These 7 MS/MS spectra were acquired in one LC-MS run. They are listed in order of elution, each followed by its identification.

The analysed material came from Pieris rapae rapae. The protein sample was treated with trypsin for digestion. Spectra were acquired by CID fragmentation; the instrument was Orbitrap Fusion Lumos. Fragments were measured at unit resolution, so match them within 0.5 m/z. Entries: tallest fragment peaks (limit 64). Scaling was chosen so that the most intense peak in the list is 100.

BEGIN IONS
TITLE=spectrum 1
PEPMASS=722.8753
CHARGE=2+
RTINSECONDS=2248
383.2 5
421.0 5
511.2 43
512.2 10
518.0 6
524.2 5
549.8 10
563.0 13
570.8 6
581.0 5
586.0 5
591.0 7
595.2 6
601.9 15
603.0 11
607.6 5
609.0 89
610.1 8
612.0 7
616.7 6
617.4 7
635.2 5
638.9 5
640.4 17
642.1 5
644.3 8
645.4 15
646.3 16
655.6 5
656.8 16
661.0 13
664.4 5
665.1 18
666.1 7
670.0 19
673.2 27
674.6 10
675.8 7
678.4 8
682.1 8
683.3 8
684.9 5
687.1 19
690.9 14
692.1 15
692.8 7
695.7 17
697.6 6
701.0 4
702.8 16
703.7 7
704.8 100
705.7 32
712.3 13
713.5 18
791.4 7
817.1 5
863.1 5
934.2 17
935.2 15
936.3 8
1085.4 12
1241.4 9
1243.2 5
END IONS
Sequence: AKC[Carbamidomethyl]ETSSAVPPLGK [good]
Theoretical neutral mass: 1443.7392 Da
Cleavages seen: 3 of 13
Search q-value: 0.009
Measured neutral mass: 1443.736 Da
Peak labels:
ion	m/z
y5	511.2
y5 13C	512.2
precursor-H2O^2	713.5
b8-H2O	817.1
b9	934.2
y11	1085.4
b12	1241.4

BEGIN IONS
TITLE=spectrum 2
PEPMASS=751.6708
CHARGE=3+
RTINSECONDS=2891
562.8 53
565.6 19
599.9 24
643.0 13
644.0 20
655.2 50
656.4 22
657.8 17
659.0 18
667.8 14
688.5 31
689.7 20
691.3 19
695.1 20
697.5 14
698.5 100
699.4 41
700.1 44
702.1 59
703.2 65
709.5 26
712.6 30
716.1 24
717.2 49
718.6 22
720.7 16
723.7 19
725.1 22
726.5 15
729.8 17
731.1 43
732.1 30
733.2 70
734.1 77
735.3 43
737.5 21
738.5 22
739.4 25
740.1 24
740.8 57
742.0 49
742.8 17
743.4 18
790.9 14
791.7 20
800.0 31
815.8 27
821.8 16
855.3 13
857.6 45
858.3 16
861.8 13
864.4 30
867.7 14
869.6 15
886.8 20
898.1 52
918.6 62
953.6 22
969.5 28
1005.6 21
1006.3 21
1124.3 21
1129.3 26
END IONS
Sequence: AEAHDNLC[Carbamidomethyl]NVC[Carbamidomethyl]NVTPQDAPK [good]
Theoretical neutral mass: 2251.9950 Da
Cleavages seen: 5 of 19
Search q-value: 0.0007
Measured neutral mass: 2251.991 Da
Peak labels:
ion	m/z
b10^2	562.8
y10^2	565.6
b11^2	643.0
y6	655.2
y6 13C	656.4
b12^2	700.1
b14^2	800.0
y8	855.3
y9	969.5
b18^2	1005.6

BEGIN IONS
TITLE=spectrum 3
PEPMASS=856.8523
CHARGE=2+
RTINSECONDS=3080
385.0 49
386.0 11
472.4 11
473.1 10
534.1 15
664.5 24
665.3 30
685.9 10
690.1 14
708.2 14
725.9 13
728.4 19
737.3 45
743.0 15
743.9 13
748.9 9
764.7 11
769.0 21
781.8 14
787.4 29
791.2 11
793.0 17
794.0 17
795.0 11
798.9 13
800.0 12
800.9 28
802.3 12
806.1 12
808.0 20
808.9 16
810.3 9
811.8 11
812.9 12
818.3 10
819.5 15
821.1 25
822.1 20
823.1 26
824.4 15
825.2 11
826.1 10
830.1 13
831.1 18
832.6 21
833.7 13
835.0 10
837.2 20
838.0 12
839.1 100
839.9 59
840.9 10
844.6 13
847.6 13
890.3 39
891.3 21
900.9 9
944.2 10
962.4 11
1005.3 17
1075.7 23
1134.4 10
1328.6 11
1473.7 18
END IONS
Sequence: DFQSTEDPC[Carbamidomethyl]VC[Carbamidomethyl]GAAR [good]
Theoretical neutral mass: 1711.6930 Da
Cleavages seen: 5 of 14
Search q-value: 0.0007
Measured neutral mass: 1711.690 Da
Peak labels:
ion	m/z
y5	534.1
b6-H2O	690.1
b6	708.2
y13^2	725.9
b7	823.1
precursor-H2O^2	847.6
y8	890.3
y8 13C	891.3
y9	1005.3
y10	1134.4

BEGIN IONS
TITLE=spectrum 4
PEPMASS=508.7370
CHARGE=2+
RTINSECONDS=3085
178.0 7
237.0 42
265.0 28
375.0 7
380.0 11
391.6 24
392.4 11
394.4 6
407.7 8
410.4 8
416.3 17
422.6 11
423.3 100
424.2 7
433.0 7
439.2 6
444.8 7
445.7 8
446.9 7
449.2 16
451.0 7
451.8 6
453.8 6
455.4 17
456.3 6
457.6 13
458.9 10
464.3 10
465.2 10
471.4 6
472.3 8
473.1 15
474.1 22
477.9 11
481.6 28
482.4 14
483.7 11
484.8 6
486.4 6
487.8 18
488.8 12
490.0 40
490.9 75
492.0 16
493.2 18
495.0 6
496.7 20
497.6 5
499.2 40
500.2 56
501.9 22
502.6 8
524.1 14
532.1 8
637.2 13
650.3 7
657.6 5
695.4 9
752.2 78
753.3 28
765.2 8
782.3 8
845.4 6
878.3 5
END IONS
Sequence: TYDLDYAR [good]
Theoretical neutral mass: 1015.4611 Da
Cleavages seen: 3 of 7
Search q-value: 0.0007
Measured neutral mass: 1015.459 Da
Peak labels:
ion	m/z
a2	237.0
b2	265.0
b3	380.0
a4	465.2
b4	493.2
precursor-H2O^2	499.2
y4	524.1
y5	637.2
y6	752.2

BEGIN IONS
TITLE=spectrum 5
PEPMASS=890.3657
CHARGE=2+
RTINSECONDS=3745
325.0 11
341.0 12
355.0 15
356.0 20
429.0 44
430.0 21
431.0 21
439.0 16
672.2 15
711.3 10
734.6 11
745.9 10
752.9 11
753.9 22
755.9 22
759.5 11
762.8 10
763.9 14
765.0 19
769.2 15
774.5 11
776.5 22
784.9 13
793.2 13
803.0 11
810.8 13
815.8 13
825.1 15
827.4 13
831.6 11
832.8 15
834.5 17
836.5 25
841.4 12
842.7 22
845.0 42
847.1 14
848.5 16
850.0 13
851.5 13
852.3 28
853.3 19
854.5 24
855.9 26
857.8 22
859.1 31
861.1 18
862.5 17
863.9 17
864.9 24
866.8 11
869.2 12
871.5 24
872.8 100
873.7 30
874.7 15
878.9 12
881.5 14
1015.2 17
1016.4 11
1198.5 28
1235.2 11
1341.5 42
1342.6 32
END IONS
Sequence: C[Carbamidomethyl]DYPDNYSGYEGALR [good]
Theoretical neutral mass: 1778.7206 Da
Cleavages seen: 5 of 14
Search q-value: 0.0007
Measured neutral mass: 1778.717 Da
Peak labels:
ion	m/z
b3	439.0
y13^2	752.9
b6	765.0
y8	852.3
y8 13C	853.3
precursor-H2O^2	881.5
b8 or y9	1015.2
b10	1235.2
y12	1341.5
y12 13C	1342.6

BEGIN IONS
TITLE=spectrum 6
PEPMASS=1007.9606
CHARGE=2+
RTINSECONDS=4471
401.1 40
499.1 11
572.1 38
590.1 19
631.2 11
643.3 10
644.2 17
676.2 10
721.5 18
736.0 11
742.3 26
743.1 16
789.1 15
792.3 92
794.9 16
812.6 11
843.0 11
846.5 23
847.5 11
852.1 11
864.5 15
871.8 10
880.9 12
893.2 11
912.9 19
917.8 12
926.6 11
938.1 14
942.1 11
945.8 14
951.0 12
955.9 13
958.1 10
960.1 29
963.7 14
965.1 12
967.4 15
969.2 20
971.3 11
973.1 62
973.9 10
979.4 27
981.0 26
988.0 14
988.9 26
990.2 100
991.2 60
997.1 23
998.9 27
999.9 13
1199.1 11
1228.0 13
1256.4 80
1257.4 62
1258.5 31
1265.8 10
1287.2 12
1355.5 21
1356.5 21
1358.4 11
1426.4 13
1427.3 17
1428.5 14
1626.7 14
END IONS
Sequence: QNFQAAVGSDNFDTEMLK [good]
Theoretical neutral mass: 2013.9102 Da
Cleavages seen: 4 of 17
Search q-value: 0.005
Measured neutral mass: 2013.907 Da
Peak labels:
ion	m/z
b5-NH3	572.1
b6-NH3	643.3
y6	736.0
b7-NH3	742.3
b7-NH3 13C	743.1
y8-H2O	979.4
precursor-H2O^2	998.9
y11	1256.4
y11 13C	1257.4
y12	1355.5
y12 13C	1356.5
y13	1426.4

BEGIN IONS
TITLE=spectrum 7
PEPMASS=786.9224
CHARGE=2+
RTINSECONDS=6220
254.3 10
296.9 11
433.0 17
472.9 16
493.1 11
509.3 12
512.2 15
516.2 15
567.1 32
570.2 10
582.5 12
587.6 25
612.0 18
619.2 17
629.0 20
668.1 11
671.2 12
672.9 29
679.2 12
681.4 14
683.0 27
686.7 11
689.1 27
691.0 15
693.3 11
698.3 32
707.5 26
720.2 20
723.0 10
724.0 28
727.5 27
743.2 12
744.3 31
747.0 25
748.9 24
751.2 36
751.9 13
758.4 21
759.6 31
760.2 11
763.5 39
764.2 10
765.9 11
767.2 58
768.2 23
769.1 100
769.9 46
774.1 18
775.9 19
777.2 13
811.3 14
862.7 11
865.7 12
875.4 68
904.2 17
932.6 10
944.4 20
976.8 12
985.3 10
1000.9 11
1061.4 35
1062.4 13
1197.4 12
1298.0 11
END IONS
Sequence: DGLLISVMDLNLNR [good]
Theoretical neutral mass: 1571.8341 Da
Cleavages seen: 5 of 13
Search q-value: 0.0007
Measured neutral mass: 1571.830 Da
Peak labels:
ion	m/z
b5	512.2
y4	516.2
b7	698.3
y6	744.3
b8-H2O	811.3
y7	875.4
b9	944.4
y9	1061.4
y9 13C	1062.4